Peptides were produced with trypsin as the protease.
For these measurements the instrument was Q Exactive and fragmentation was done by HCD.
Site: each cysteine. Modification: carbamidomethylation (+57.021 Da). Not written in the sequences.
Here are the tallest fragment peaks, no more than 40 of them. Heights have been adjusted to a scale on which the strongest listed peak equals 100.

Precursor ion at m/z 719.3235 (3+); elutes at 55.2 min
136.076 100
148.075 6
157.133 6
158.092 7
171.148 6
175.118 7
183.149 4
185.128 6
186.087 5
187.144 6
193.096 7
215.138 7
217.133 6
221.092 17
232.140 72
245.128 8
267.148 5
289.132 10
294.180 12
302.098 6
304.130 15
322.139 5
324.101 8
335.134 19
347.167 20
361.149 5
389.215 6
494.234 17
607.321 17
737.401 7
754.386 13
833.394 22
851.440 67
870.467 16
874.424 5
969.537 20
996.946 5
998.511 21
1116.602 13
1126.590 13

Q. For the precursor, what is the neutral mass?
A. 2154.949 Da = 3 × (m/z − 1.00728).

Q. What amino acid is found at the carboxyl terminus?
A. Arginine [R].

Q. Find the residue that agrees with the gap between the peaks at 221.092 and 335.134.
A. Observed 114.042, residue mass 114.043, matched to asparagine (N).

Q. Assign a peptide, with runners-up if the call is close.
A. YGNADGEYCKFPFLFN[Deamidated]GR
Certainty: very strong

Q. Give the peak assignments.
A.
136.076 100 Imm-Y
148.075 6 ?
157.133 6 ?
158.092 7 y_1-NH3
171.148 6 ?
175.118 7 y_1
183.149 4 ?
185.128 6 ?
186.087 5 int. NA
187.144 6 ?
193.096 7 a_2
215.138 7 ?
217.133 6 int. FP-CO
221.092 17 b_2
232.140 72 y_2
245.128 8 int. FP
267.148 5 ?
289.132 10 int. CK
294.180 12 ?
302.098 6 int. DGE
304.130 15 ?
322.139 5 ?
324.101 8 int. YC
335.134 19 b_3
347.167 20 y_3
361.149 5 ?
389.215 6 ?
494.234 17 y_4
607.321 17 y_5
737.401 7 ?
754.386 13 y_6
833.394 22 ?
851.440 67 y_7
870.467 16 ?
874.424 5 ?
969.537 20 ?
996.946 5 y_17 2+
998.511 21 y_8
1116.602 13 ?
1126.590 13 ?

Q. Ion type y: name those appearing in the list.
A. y1, y2, y3, y4, y5, y6, y7, y8 and y17.

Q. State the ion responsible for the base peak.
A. You are looking at Imm-Y at m/z 136.076, which corresponds to the immonium ion of tyrosine.